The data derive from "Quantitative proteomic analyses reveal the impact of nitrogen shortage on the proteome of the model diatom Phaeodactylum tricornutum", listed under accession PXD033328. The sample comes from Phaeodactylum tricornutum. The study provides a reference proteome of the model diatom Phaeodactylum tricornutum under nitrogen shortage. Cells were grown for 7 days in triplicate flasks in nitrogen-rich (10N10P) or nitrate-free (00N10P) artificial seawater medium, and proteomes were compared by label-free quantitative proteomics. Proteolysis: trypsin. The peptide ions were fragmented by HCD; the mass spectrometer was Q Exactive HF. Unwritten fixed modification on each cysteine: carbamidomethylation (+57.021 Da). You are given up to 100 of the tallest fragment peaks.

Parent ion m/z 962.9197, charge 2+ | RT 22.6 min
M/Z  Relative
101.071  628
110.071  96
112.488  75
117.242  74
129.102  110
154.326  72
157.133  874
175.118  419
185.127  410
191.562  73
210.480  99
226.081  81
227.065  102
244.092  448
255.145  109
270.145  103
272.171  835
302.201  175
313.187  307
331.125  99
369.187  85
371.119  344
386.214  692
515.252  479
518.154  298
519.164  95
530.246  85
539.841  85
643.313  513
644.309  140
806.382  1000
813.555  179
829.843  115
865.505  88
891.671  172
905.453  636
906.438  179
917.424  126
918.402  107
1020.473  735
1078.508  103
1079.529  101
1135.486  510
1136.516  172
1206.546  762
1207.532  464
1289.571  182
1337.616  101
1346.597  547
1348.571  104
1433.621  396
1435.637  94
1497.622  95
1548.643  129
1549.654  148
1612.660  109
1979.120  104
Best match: AIQDSGM[+15.9949]ADDVYQENPR
Estimated probability: 99%
Modified residues: oxidation on M7
Chemical formula: C78H121N23O32S
Error: -1.1 ppm
Source protein: Nodulation protein E (PTTT1_LOCUS35120, A0A8J9SRF5)
Taxon: Phaeodactylum tricornutum
Neutral mass: 1923.825 Da
Matched peaks: 101.071 imm Q, 157.133 a_2, 175.118 y_1, 185.127 b_2, 244.092 int(QD), 255.145 y_2-NH3, 272.171 y_2, 313.187 b_3, 331.125 int(QDS), 369.187 y_3-NH3, 386.214 y_3, 515.252 b_5, 643.313 y_5, 806.382 y_6, 905.453 y_7, 918.402 y_16-H2O++, 1020.473 y_8, 1135.486 y_9, 1206.546 y_10, 1289.571 y_11-CH4SO, 1346.597 y_12-CH4SO, 1433.621 y_13-CH4SO, 1497.622 y_13, 1612.660 y_14